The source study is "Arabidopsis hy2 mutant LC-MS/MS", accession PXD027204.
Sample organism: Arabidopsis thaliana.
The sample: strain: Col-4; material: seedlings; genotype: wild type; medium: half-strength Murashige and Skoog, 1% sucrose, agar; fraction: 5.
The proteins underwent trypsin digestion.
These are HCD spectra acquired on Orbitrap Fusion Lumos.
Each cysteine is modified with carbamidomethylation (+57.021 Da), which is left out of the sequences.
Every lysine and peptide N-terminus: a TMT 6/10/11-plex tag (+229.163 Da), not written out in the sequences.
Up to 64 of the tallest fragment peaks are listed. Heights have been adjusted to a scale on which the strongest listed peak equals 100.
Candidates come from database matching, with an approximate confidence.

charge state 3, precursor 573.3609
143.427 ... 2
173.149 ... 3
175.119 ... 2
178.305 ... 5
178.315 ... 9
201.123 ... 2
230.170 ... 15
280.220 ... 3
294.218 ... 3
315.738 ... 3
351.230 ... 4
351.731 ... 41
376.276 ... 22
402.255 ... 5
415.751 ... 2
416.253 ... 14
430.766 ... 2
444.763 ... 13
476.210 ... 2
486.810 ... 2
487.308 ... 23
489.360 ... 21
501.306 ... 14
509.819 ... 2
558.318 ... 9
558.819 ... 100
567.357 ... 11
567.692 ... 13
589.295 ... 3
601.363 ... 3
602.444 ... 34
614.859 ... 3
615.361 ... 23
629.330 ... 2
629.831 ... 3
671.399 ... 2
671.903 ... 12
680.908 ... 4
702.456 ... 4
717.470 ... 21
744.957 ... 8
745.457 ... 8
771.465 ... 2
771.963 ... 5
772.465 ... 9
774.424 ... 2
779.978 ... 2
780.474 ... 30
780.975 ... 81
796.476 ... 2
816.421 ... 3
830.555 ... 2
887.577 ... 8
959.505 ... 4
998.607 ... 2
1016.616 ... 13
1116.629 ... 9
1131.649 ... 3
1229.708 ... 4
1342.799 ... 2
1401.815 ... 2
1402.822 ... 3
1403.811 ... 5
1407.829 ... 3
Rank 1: KDEGIDLLK
Confidence: 0.99
Modifications: only the fixed ones
Molecular formula: C69[13C]12H139N14[15N]3O22
Theoretical neutral mass: 1717.0594 Da
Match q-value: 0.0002
Precursor neutral mass: 1717.061 Da
Stretches of unproven order: none
Fragment ions:
230.170  whole tag
294.218  b1++
351.731  b2++
376.276  y1
416.253  b3++
444.763  b4++
489.360  y2
501.306  b5++
558.819  b6++
567.357  p-H2O+++
567.692  p-H2O+++ isotope
602.444  y3
615.361  b7++
671.903  b8++
702.456  b2
717.470  y4
830.555  y5
887.577  y6
998.607  y7-H2O
1016.616  y7
1116.629  b6
1131.649  y8
1229.708  b7
1342.799  b8